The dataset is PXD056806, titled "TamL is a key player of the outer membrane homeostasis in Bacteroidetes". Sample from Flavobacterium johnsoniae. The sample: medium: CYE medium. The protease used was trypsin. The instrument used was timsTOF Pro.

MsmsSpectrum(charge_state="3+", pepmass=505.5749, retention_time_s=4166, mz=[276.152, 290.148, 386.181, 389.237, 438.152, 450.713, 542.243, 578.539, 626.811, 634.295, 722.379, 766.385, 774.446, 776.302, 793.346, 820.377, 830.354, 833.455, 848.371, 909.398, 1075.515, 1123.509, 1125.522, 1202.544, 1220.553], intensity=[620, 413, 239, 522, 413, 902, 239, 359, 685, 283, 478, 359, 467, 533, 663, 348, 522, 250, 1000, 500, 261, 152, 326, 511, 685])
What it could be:
* MNDRFEWFLEK: probable
Precursor mass error: +0.3 ppm | Intensity explained: 32% | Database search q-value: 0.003 | Precursor neutral mass: 1513.703 Da
Fragment matches:
  626.81 y(9)-NH3^2+
  793.35 b(6)
  276.15 y(2)
  776.30 b(6)-NH3
  389.24 y(3)
  722.38 y(5)
  386.18 int NDR